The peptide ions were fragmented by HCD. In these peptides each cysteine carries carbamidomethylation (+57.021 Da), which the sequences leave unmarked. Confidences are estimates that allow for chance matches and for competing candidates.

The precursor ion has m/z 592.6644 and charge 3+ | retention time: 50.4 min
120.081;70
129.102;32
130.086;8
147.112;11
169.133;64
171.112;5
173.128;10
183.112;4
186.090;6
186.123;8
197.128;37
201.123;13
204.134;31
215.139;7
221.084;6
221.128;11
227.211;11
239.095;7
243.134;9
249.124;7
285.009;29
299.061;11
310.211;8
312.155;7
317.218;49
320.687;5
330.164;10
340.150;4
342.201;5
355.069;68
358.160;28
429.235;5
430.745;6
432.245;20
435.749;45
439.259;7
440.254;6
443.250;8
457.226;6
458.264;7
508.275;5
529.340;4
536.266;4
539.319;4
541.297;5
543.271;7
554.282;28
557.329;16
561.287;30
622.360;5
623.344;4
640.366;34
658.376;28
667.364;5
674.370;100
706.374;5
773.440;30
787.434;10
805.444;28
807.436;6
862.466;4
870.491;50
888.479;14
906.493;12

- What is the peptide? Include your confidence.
  KSLEVTFTPVIEDIGK (secure, 99%)

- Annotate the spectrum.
  y6 674.370, immonium F 120.081, internal PV-CO 169.133, y8 870.491, y3 317.218, y8++ 435.749, internal PV 197.128, b6-H2O 640.366, y1-H2O 129.102, y2 204.134, y5 561.287, y7 773.440, internal IED 358.160, internal PVIED 554.282, b7 805.444, b6 658.376, y4 432.245, b5 557.329, b8-H2O 888.479, internal SL 201.123, b8 906.493, internal TF-CO 221.128, y1 147.112, internal SLE 330.164, internal SL-CO 173.128, b7-H2O 787.434, internal LE 243.134, y2-H2O 186.123, y1-NH3 130.086, internal LEVT 443.250, internal PVI 310.211, internal TF 249.124, internal SLE-H2O 312.155, y5-H2O 543.271, internal LE-CO 215.139, b4 458.264, internal VIED 457.226, b4-H2O 440.254, internal SLEV 429.235, internal IG 171.112, internal PVIEDI 667.364, b6-H2O++ 320.687, internal LEV 342.201, internal SL-H2O 183.112, b5-H2O 539.319, internal IED-H2O 340.150

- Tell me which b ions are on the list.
  b4, b5, b6, b7 and b8.